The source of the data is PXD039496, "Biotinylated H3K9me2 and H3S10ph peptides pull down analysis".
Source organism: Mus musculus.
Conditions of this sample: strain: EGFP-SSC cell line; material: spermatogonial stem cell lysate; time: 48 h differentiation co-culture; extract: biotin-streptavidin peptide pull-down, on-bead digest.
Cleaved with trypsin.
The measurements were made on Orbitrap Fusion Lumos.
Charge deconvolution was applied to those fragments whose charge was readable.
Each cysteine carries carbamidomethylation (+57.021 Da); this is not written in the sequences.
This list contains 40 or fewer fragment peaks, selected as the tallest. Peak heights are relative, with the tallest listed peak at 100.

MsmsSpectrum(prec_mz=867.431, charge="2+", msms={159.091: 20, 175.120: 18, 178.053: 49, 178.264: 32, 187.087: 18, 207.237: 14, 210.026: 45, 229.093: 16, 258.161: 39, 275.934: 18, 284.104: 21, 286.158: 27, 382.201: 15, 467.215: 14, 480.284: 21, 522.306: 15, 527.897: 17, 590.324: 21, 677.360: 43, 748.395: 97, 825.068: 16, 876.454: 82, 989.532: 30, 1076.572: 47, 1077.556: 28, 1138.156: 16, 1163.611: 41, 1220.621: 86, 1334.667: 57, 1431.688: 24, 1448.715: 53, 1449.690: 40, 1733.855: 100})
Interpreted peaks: y1 +R (175.120), y5 (590.324), y6 +S (677.360), y7 +A (748.395), y8 +Q (876.454), y9 +L (989.532), y10 +S (1076.572), y11 +S (1163.611), y12 +G (1220.621), y13 +N (1334.667), y14 +N (1448.715), b2 +VW (286.158), y14-NH3 (1431.688), a2 (258.161), p (1733.855), internal-NN (229.093), imm(W) (159.091)
Call: VWNNGSSLQASSQLSR [confident]
Molecular formula: C72H116N24O26 | Calculated monoisotopic mass: 1732.8493 Da | Share of listed intensity explained: 68% | Backbone bonds with an ion: 11 of 15